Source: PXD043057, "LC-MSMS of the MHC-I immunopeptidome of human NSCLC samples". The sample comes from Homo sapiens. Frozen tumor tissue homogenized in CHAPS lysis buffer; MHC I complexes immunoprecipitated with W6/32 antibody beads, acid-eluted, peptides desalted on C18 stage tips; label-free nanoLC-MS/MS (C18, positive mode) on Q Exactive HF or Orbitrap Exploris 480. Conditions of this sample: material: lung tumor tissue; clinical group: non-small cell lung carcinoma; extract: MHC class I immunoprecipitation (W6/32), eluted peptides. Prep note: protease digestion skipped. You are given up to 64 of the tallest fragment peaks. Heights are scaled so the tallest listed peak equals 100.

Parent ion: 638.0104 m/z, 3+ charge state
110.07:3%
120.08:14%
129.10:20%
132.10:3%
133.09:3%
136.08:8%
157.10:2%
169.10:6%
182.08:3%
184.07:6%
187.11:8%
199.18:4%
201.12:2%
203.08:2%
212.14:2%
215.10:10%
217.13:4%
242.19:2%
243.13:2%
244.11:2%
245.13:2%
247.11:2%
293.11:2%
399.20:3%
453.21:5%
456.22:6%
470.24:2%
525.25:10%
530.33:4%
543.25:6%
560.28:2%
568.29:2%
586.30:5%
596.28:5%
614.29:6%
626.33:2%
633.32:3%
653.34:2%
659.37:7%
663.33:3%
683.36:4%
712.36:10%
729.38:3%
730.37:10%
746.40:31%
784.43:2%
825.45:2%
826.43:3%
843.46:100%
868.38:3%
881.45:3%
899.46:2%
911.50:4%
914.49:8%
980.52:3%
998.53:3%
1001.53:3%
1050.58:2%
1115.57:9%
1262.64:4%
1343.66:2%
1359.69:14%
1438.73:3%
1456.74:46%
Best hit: VDLKPPFGGSAPSERLEL
Probability: 99%
PTMs: none
Elemental formula: C86H138N22O27
Theoretical neutral mass: 1911.0102 Da
Protein match: Alpha-1B-glycoprotein (A1BG, P04217)
Position in protein: 377-394
Taxon: Homo sapiens
Precursor neutral mass: 1911.009 Da
Stretches of unproven order: V1-D2, L3-K4, R15-E17
Peak labels:
120.08  Imm-F
132.10  y1+
169.10  int. AP
187.11  a2+
215.10  b2+
217.13  int. PF-CO
242.19  int. LK
243.13  y2-H2O+
245.13  int. PF
399.20  int. PPFG
456.22  int. PPFGG
470.24  int. PSER
530.33  y4+
543.25  int. PPFGGS
659.37  y5+
712.36  int. PSERLE
729.38  y6-NH3+
746.40  y6+
825.45  y7-H2O+
843.46  y7+
911.50  b9+
914.49  y8+
980.52  b10-H2O+
998.53  b10+
1001.53  y9+
1115.57  y11+
1262.64  y12+
1359.69  y13+
1438.73  y14-H2O+
1456.74  y14+